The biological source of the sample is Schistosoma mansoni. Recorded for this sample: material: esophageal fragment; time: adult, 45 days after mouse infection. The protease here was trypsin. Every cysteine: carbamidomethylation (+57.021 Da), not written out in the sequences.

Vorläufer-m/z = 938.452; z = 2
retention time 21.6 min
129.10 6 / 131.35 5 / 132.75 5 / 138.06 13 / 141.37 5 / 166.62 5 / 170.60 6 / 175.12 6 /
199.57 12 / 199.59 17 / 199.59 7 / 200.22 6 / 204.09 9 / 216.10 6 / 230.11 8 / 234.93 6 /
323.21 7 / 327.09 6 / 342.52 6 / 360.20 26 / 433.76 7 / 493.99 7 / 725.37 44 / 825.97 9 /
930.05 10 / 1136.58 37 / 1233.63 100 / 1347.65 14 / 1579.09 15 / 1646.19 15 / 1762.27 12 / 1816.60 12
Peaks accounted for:
y1 175.12
y3 360.20
y6 725.37
y10 1136.58
y11 1233.63
y12 1347.65
internal NT 216.10
internal PPK 323.21
Possible identities:
#1 SPNTENPPKADHLDANR - 0.90
Mods: none | Elemental formula: C77H122N26O29 | Theoretical neutral mass: 1874.8871 Da | Matched intensity: 53% | Cleavages seen: 6 of 16 | Protein match: Coronin (A0A3Q0KCF9) | Location: 438-454 | Protein's organism: Schistosoma mansoni | Residues whose order the peaks leave open: S1-E5, P8-D11, H12-D14, A15-N16